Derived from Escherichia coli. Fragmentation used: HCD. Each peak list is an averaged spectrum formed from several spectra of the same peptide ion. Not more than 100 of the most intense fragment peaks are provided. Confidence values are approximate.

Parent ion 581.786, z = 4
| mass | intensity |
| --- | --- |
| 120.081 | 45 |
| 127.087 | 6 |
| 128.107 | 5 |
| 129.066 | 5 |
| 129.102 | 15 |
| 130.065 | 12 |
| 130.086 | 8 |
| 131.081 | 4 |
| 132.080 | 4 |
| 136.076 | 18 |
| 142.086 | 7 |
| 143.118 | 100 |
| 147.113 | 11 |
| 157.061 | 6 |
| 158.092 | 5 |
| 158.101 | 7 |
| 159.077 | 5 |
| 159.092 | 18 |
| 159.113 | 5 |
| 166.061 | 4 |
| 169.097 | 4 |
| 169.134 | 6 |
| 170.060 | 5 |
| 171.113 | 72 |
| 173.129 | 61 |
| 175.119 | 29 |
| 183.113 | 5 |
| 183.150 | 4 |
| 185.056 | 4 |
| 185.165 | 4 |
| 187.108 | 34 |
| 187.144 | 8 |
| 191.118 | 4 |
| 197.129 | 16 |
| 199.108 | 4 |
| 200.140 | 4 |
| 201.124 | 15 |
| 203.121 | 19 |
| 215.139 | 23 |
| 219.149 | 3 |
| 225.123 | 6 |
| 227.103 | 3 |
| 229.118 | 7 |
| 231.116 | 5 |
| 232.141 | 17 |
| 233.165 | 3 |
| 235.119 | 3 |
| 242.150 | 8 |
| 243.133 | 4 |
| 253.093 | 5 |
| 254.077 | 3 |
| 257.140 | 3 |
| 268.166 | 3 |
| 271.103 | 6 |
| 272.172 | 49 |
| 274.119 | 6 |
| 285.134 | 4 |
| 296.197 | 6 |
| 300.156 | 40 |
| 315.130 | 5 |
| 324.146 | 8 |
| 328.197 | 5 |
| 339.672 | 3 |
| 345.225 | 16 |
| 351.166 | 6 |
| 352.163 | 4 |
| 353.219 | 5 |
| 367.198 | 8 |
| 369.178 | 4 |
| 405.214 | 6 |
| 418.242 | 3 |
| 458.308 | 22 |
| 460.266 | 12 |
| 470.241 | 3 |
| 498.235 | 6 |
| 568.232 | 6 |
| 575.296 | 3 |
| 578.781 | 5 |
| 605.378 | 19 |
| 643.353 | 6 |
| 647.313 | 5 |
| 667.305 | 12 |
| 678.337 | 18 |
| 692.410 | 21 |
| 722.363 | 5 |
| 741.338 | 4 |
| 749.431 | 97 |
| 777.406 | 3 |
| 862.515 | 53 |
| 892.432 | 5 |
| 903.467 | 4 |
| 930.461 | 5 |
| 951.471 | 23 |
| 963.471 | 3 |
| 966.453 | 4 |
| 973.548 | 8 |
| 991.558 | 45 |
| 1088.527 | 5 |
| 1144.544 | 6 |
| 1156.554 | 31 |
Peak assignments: y(1)+ +R (175.119), y(3)+ +WV (460.266), y(4)+ +D (575.296), y(5)+ +F (722.363), y(7)+ +AH (930.461), y(9)+ +PE (1156.554), y(9)++ (578.781), y(10)++ +H (647.313), b(2)+ +SL (201.124), y(1)-NH3+ (158.092), b(2)-H2O+ (183.113), a(2)+ (173.129), F immonium (120.081), W immonium (159.092)
Peptide: SLSNSAATLWHPEAHFDWVR
Assignment confidence: highly likely, 90%
Protein's organism: Escherichia coli; Order not fixed by the main ion series: S1-L2, S3-W10, P12-E13, A14-H15, W18-V19